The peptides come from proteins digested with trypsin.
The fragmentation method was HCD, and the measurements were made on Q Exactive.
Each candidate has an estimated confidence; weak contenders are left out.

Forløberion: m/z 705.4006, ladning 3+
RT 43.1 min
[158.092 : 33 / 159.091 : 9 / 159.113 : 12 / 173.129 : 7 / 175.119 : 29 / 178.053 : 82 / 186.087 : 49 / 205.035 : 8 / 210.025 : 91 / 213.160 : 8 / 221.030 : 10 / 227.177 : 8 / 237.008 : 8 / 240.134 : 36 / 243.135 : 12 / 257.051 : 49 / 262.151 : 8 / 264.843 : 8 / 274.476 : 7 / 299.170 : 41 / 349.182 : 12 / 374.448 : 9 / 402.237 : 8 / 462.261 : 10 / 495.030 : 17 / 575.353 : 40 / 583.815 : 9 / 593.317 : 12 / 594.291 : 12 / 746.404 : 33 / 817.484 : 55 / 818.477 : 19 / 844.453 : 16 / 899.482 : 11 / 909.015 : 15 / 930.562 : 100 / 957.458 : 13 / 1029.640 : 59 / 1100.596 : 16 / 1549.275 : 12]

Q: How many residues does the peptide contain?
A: Its length is 20 residues.

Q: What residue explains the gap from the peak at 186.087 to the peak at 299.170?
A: Measured gap 113.083 versus residue mass 113.084: a match to leucine or isoleucine (L/I).

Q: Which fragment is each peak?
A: 175.119 y1 +R; 262.151 y2 +S; 349.182 y3 +S; 462.261 y4 +L; 575.353 y5 +I; 817.484 y7 +IE; 930.562 y8 +L; 1029.640 y9 +V; 844.453 y16²⁺; 186.087 b2 +NA; 299.170 b3 +I; 957.458 b10; 583.815 b12-H2O²⁺; 158.092 a2; 213.160 int(VL); 227.177 int(LI); 243.135 int(IE)

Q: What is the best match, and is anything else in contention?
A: NAIKGAGTDEKVLIEILSSR
P(correct): 0.99

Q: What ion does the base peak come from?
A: The signal at m/z 930.562 corresponds to y8, namely the last 8 residues (LIEILSSR), charge 1+.